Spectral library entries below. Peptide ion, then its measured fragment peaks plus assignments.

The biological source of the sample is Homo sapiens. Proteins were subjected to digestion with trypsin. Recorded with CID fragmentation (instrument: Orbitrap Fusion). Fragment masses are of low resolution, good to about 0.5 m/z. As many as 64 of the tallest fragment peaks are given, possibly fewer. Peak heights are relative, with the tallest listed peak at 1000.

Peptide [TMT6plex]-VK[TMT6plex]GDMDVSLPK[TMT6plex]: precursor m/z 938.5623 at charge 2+
376.3; 88 y1 | 473.4; 1000 y2 | 474.4; 344 y2 isotope | 475.4; 35
553.0; 85 b6++ | 586.5; 110 y3 | 587.5; 37 y3 isotope | 637.1; 104
646.2; 104 b8++ | 673.5; 119 y4 | 674.5; 70 | 686.5; 112 b2
687.5; 58 b2 isotope | 688.6; 36 | 693.8; 76 | 702.7; 57
761.6; 42 | 772.5; 442 y5 | 773.5; 367 | 774.7; 221
824.5; 40 | 851.8; 56 | 858.6; 440 b4 | 859.7; 442
860.7; 314 | 861.7; 64 | 884.8; 41 | 887.6; 38 y6
924.3; 34 | 930.2; 113 | 989.6; 43 b5 | 990.7; 54
1008.7; 33 | 1018.6; 273 y7 | 1019.7; 225 y7 isotope | 1020.7; 43
1104.7; 637 b6 | 1105.7; 628 | 1106.7; 145 | 1190.6; 61 y9
1191.7; 81 | 1203.8; 126 b7 | 1204.8; 151 | 1205.8; 44
1272.8; 62 b8-H2O | 1273.8; 89 b8-NH3 | 1290.8; 133 b8 | 1291.8; 168
1375.9; 84 a9 | 1376.9; 150 | 1385.9; 175 b9-H2O | 1386.8; 272 b9-NH3
1387.8; 69 b9-NH3 isotope | 1403.8; 382 b9 | 1404.9; 571 | 1405.9; 161
1548.9; 45 | 1648.0; 83 | 1718.0; 47 | 1719.1; 182
1720.1; 273 | 1721.1; 136 | 1722.0; 61 | 1723.0; 69
Conf.: 99%

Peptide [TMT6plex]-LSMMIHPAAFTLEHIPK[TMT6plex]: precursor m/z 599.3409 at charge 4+
362.2; 31 | 376.4; 32 y1 | 434.3; 34 | 457.8; 25
471.9; 195 b6++ | 473.4; 1000 y2 | 474.3; 176 y2 isotope | 485.2; 51
530.8; 60 | 552.2; 21 | 559.7; 28 | 570.4; 19
586.5; 75 y3 | 587.5; 22 y3 isotope | 589.2; 30 | 591.2; 27
603.9; 360 b14+++ | 604.6; 89 | 610.6; 20 | 620.2; 20
621.8; 20 | 624.4; 19 | 632.1; 109 | 633.0; 34
635.4; 35 | 641.5; 972 b15+++ | 642.3; 230 | 643.3; 20
657.6; 30 | 660.0; 24 | 672.3; 29 | 685.1; 21
688.8; 32 | 692.5; 41 b4 | 694.4; 18 | 702.1; 20
706.5; 60 | 707.4; 26 | 713.7; 68 | 715.4; 19
719.6; 23 | 723.4; 32 y4 | 727.0; 243 y11++ | 727.9; 80
730.6; 27 | 735.2; 25 | 736.2; 22 | 749.0; 23
762.9; 69 | 763.8; 57 | 772.0; 40 b12++ | 782.7; 21
805.5; 139 b5 | 806.5; 48 b5 isotope | 807.5; 24 | 836.6; 561 b13++
837.6; 150 | 867.5; 59 | 905.1; 62 | 905.9; 31
906.6; 32 | 942.6; 57 b6 | 943.6; 23 b6 isotope | 980.7; 28
Conf.: 99%

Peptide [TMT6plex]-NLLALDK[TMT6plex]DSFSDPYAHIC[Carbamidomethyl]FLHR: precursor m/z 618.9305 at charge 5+
367.3; 124 | 376.3; 240 | 377.5; 55 | 409.6; 41
424.9; 222 | 438.9; 55 | 456.3; 40 | 457.3; 68 b2
473.4; 41 | 475.9; 188 | 477.1; 142 | 481.5; 318
484.8; 74 | 509.3; 64 | 510.0; 1000 | 511.4; 85
520.4; 470 | 547.0; 125 | 555.1; 106 | 556.0; 935
570.4; 74 b3 | 582.5; 39 | 584.4; 64 | 587.3; 62
591.4; 774 | 592.0; 309 | 593.1; 90 | 603.5; 87
627.1; 430 | 639.0; 80 | 641.5; 130 b4 | 642.5; 45 b4 isotope
648.1; 973 | 649.1; 41 | 657.6; 284 y10++ | 658.5; 63
671.6; 45 b8++ | 683.6; 441 | 699.5; 81 | 700.9; 639
706.1; 63 | 715.1; 151 y11++ or b9++ | 719.1; 285 | 729.6; 448
741.5; 46 | 754.5; 137 b5 | 758.2; 519 y12++ | 759.1; 174
773.9; 65 | 779.8; 143 | 780.7; 79 | 788.6; 46 b10++
814.4; 146 | 815.1; 90 | 817.7; 120 y18+++ | 832.1; 160 y13++ or b11++
833.0; 50 | 835.3; 51 | 841.3; 142 y19+++ | 842.2; 66
872.0; 43 | 875.9; 101 y14++ | 933.2; 60 y15++ | 1110.7; 67
Conf.: 99%

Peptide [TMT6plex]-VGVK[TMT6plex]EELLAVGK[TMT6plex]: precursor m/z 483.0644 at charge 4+
266.8; 83 y3++ | 302.3; 33 y4++ | 359.1; 13 | 376.3; 84 y1
377.3; 13 y1 isotope | 405.4; 66 | 414.5; 10 | 432.5; 56
433.4; 558 y2 | 434.3; 101 y2 isotope | 435.3; 13 | 437.1; 11
443.0; 340 | 443.7; 85 | 451.2; 12 | 460.6; 11
465.3; 20 | 466.0; 14 | 466.9; 1000 | 474.4; 13
475.7; 15 | 490.4; 14 | 493.6; 11 | 499.7; 873
500.4; 256 | 518.7; 291 | 519.5; 67 | 531.4; 15
532.4; 166 y3 | 533.4; 46 y3 isotope | 551.0; 46 b6++ | 598.4; 11
603.4; 54 y4 | 604.5; 11 y4 isotope | 607.5; 190 b7++ | 608.5; 47
663.9; 184 b8++ | 664.6; 136 | 665.4; 12 | 679.3; 11
699.5; 808 b9++ | 700.4; 130 | 701.1; 37 | 749.0; 11
Conf.: 99%

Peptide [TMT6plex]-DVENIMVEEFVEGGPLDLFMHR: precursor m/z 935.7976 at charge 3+
312.1; 96 y2 | 376.3; 87 | 443.2; 87 y3 | 466.4; 227 y7++ or b6++
489.2; 95 | 515.0; 137 y8++ | 515.9; 466 b7++ | 543.6; 104 y9++
572.0; 261 y10++ | 573.3; 93 b3 | 580.5; 316 b8++ | 590.3; 196 y4
636.5; 109 y11++ | 645.0; 361 b9++ | 645.9; 107 | 686.1; 100 y12++
687.4; 220 b4 | 703.4; 386 y5 | 704.4; 171 y5 isotope | 718.5; 252 b10++
800.4; 1000 b5 | 801.5; 420 b5 isotope | 802.4; 126 | 818.5; 228 y6
819.5; 132 y6 isotope | 823.9; 92 | 889.5; 183 b14++ | 902.1; 86
903.5; 154 a6 | 909.8; 122 | 913.7; 91 | 914.4; 95
1010.5; 87 y8-H2O | 1028.6; 588 y8 | 1029.6; 323 y8 isotope | 1030.6; 683 b7
1031.6; 320 b7 isotope | 1032.6; 93 | 1078.3; 136 | 1085.6; 393 y9
1086.6; 247 y9 isotope | 1087.6; 95 | 1142.6; 885 y10 | 1143.6; 442 y10 isotope
1144.6; 128 | 1159.6; 284 b8 | 1160.6; 111 b8 isotope | 1250.9; 98
1253.7; 102 y11-H2O | 1271.7; 583 y11 | 1272.6; 414 y11 isotope | 1273.7; 121
1288.7; 374 b9 | 1289.7; 257 b9 isotope | 1316.7; 308 | 1370.8; 174 y12
1371.8; 134 y12 isotope | 1435.8; 162 b10 | 1436.7; 117 b10 isotope | 1517.8; 89 y13
1534.8; 165 b11 | 1535.8; 118 b11 isotope | 1663.9; 144 b12 | 1664.9; 88 b12 isotope
Conf.: 99%